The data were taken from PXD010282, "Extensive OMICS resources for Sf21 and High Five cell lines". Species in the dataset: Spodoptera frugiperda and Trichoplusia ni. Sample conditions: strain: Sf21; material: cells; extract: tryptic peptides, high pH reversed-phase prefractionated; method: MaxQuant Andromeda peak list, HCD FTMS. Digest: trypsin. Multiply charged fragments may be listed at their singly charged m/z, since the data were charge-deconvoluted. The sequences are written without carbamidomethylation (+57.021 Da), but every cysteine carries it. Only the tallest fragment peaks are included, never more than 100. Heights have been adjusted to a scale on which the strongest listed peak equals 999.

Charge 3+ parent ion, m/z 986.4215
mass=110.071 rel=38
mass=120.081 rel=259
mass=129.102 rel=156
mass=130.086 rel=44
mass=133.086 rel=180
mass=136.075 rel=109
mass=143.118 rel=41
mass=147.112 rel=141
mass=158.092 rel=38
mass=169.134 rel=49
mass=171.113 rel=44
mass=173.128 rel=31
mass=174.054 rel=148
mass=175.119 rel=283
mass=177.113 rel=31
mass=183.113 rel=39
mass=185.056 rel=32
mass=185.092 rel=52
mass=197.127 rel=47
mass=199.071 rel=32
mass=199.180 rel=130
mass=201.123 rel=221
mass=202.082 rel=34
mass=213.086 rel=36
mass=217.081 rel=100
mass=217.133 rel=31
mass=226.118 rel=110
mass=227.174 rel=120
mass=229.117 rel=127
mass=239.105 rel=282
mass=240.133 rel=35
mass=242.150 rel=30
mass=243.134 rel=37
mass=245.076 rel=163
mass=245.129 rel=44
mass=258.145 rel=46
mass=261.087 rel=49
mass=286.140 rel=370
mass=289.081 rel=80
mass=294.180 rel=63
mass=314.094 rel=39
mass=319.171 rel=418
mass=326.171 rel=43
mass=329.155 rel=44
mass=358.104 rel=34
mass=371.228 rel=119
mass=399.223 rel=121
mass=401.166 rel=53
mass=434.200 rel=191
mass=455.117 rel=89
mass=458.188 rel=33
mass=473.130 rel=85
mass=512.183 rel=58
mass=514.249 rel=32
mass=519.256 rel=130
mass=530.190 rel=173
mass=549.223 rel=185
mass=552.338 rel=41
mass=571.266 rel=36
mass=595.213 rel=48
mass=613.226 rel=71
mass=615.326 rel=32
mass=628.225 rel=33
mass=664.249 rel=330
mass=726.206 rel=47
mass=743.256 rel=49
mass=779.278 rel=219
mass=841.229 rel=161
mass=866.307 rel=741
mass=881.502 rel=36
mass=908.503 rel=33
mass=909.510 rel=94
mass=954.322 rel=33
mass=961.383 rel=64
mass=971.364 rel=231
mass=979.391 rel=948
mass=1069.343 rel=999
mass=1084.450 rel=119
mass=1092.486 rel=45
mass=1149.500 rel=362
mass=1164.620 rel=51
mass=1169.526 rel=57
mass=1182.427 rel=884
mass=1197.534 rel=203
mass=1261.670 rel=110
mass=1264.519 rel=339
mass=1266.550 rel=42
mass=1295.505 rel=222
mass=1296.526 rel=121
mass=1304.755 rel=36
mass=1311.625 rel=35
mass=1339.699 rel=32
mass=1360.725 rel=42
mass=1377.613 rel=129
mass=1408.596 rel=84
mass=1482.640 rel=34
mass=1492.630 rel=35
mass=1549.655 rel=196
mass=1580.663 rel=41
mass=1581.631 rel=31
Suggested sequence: RGDS(ph)DDDLDLILGDIDGILSDDDDSGR 0.98
Mods: phosphorylation on S4 | Chemical formula: C115H186N33O56P | Error: -1.1 ppm | Matched intensity: 68% | Cleavages seen: 21 of 26 | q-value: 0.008 | Residues the ladder does not order: R1-D3, S4-D6, S25-G26
Identified fragments:
1069.343 b9
979.391 y9
1182.427 b10
866.307 y8
319.171 y3
286.140 internal LGD
1149.500 y11
1264.519 y12
664.249 y6
175.119 y1
971.364 b9-98
1295.505 b11
201.123 internal LS
779.278 y7
1197.534 b11-98
1549.655 y15
434.200 y4
549.223 y5
841.229 b7
199.180 internal LI-28
1377.613 y13
229.117 internal DL
399.223 internal ILGD
227.174 internal LI
371.228 internal GILS
1084.450 b10-98
1408.596 b12
961.383 y9-18
401.166 internal GDID
743.256 b7-98
726.206 b6
1092.486 y10
329.155 b3
171.113 internal LG
143.118 internal LG-28
183.113 internal LS-18
158.092 y1-17
1492.630 y14
628.225 b6-98
954.322 b8
173.128 internal LS-28